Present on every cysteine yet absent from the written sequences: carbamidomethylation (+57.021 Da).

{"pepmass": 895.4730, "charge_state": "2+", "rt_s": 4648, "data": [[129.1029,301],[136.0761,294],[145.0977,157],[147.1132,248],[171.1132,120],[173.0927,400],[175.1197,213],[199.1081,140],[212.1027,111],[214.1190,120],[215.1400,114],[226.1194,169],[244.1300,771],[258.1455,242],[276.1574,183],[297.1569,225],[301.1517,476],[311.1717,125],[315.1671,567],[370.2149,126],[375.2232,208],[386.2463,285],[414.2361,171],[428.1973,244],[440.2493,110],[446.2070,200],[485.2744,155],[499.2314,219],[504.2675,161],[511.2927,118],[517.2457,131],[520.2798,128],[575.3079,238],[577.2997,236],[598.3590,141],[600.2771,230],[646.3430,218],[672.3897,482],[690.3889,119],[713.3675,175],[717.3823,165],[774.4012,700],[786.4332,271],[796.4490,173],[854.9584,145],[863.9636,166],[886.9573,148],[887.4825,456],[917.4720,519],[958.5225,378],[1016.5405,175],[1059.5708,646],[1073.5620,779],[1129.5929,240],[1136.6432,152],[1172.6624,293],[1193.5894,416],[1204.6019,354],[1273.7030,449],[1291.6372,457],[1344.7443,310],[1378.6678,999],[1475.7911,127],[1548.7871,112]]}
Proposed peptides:
#1 TAAAMATLTALGAAAEVEK (very high, 99%)
Molecular formula: C76H132N20O27S
Theoretical neutral mass: 1788.9292 Da
Mass error: +1.3 ppm
Cleavages seen: 17 of 18
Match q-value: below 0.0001
Protein: Large ribosomal subunit protein uL4 C-terminal domain-containing protein (Esi_0454_0002, D7G1N6)
Position in protein: 162-180
Precursor neutral mass: 1788.931 Da
Stretches of unproven order: T1-A2
Peak labels: 147.1132 y1 | 276.1574 y2 | 375.2232 y3 | 504.2675 y4 | 575.3079 y5 | 646.3430 y6 | 717.3823 y7 | 774.4012 y8 | 887.4825 y9 | 958.5225 y10 | 1059.5708 y11 | 1172.6624 y12 | 1273.7030 y13 | 1344.7443 y14 | 1475.7911 y15 | 173.0927 b2 | 244.1300 b3 | 315.1671 b4 | 446.2070 b5 | 517.2457 b6 | 1016.5405 b11 | 1073.5620 b12 | 129.1029 y1-H2O | 258.1455 y2-H2O | 226.1194 b3-H2O | 297.1569 b4-H2O | 428.1973 b5-H2O | 499.2314 b6-H2O | 600.2771 b7-H2O | 713.3675 b8-H2O | 145.0977 a2 | 886.9573 precursor-NH3++ | 171.1132 int(LG) | 214.1190 int(AAA) | 215.1400 int(TL)
Looks chimeric with: SGVGISSMGVMNPGLVMR, 2+, precursor 896.45. Ions: 175.1197 y1 | 301.1517 b4 | 414.2361 b5 | 672.3897 y6 | 786.4332 y7 | 917.4720 y8 | 1204.6019 y11 | 1291.6372 y12 | 1378.6678 y13

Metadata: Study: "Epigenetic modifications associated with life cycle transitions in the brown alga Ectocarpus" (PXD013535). Sample from Ectocarpus siliculosus. The sample: strain: Ec32; material: histones from isolated nuclei; extract: acid-extracted histones, SDS-PAGE gel band, protease digest. Proteolytic enzyme: trypsin. Note that the data were acquired on Q Exactive HF-X with HCD fragmentation.